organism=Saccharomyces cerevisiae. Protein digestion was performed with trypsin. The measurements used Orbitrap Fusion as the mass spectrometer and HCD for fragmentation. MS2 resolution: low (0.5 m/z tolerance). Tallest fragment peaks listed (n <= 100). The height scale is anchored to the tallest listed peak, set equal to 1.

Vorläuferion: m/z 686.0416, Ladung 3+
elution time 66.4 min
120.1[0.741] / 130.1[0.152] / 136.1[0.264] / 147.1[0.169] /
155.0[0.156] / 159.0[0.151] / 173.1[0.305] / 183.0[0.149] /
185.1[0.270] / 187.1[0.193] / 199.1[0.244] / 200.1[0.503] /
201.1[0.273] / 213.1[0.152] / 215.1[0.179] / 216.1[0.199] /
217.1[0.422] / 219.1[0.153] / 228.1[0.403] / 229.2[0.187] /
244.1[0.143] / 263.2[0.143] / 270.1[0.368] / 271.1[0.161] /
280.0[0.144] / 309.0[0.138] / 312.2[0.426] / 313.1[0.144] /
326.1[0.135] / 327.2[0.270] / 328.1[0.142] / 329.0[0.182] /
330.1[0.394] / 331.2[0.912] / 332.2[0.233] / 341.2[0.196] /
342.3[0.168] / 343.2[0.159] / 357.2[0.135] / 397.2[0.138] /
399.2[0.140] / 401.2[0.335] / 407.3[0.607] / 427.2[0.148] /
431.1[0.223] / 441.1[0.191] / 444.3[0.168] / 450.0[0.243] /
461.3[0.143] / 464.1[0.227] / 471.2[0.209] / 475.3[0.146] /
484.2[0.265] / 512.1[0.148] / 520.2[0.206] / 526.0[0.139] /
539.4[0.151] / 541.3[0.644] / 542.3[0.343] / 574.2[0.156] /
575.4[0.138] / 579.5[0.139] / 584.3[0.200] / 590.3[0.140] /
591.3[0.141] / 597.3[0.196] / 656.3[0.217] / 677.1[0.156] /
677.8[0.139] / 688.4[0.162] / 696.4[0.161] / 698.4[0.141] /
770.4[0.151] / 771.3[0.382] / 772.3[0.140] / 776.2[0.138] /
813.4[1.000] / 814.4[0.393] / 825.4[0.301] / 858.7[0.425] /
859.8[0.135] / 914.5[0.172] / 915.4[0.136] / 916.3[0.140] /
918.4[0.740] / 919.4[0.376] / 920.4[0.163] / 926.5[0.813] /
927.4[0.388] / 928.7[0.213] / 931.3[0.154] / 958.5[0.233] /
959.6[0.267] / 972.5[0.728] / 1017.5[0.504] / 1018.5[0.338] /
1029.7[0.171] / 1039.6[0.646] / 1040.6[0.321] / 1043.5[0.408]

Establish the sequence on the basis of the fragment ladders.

The precursor ion (m/z 686.0416, charge 3+) has a neutral mass of 2055.103 Da.

y series from the C-terminal end, starting value H2O + H+ (19.018):
y1 147.1: +128.1 = K/Q
y3 331.2: +184.1 = possibly A + L/I, or P + S
y4 444.3: +113.1 = L/I
y5 541.3: +97.0 = P
y6 656.3: +115.0 = D
y7 771.3: +115.0 = D
y8 918.4: +147.1 = F
y9 1017.5: +99.1 = V
Going from the last y ion to the whole peptide (MH+): 1038.6 = a stretch of undetermined residues

b series, N-terminal end first, starting from the mass of a proton (1.007):
b2 244.1: +243.1 = possibly D + K/Q, or E + N, or G + W, or R + S
b3 357.2: +113.1 = L/I
b4 471.2: +114.0 = N
b5 584.3: +113.1 = L/I
b6 698.4: +114.1 = N
b7 813.4: +115.0 = D
b8 926.5: +113.1 = L/I
b9 1039.6: +113.1 = L/I

Putting the steps together: <gap 243.1>LNLNDLLVFDDPL<gap 184.1>(K/Q). This is not a full sequence. Leu and Ile weigh the same, so both are written L.

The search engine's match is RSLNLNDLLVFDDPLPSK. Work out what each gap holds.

Gap 243.1 -> RS (243.133)
Gap 184.1 -> PS (184.085)
Peptide mass: 2055.100 Da (calculated).

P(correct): 99%
Labelled peaks:
147.1	y1
331.2	y3
444.3	y4
541.3	y5
656.3	y6
771.3	y7
918.4	y8
1017.5	y9
244.1	b2
357.2	b3
471.2	b4
584.3	b5
698.4	b6
813.4	b7
407.3	b7++
926.5	b8
1039.6	b9
520.2	b9++
130.1	y1-NH3
427.2	y4-NH3
216.1	a2 or y2-H2O
120.1	Imm-F
772.3	y7 isotope
814.4	b7 isotope
919.4	y8 isotope
927.4	b8 isotope
1018.5	y9 isotope
1040.6	b9 isotope